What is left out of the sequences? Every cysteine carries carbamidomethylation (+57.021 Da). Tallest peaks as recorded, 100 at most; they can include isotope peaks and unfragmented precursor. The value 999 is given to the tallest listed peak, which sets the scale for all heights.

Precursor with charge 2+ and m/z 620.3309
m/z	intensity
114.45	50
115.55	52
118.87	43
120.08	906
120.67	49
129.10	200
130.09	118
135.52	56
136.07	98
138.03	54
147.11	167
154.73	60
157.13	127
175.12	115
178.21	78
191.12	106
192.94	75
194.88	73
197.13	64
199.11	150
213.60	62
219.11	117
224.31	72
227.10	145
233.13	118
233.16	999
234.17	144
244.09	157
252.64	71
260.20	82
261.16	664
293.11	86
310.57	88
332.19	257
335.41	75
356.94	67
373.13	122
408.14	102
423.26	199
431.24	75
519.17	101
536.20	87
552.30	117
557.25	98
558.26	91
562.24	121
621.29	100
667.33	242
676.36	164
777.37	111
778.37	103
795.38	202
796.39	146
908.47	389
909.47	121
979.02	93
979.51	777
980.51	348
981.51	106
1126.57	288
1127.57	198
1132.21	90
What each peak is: 120.08: F immonium, 129.10: y1-H2O, 130.09: y1-NH3, 136.07: Y immonium, 147.11: y1, 191.12: internal FA-CO, 219.11: internal FA, 233.16: a2, 234.17: a2 M+1, 244.09: internal QD, 260.20: y2, 261.16: b2, 293.11: internal EY, 332.19: b3, 373.13: internal QDE, 408.14: internal DEY, 423.26: y3, 536.20: internal QDEY, 552.30: y4, 667.33: y5, 777.37: y6-H2O, 778.37: y6-H2O M+1, 795.38: y6, 796.39: y6 M+1, 908.47: y7, 909.47: y7 M+1, 979.51: y8, 980.51: y8 M+1, 981.51: y8 M+2, 1126.57: y9, 1127.57: y9 M+1
Best candidate: IFALQDEYIK [99%]
Mods: none | Precursor error: -6.0 ppm | Intensity explained: 74% | Cleavages seen: 9 of 9 | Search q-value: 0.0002 | From protein: Radical SAM domain protein (Fjoh_4972, A5F9Z2) | Protein's organism: Flavobacterium johnsoniae | Measured neutral mass: 1238.647 Da | Order not shown by the fragments: none

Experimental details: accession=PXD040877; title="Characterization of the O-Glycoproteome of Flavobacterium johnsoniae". The sample originates from Flavobacterium johnsoniae UW101. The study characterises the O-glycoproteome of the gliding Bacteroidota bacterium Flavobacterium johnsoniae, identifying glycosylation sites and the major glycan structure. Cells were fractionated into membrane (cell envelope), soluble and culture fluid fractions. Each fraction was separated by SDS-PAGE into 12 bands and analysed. Proteolysis: trypsin. The instrument used was Orbitrap Fusion Lumos.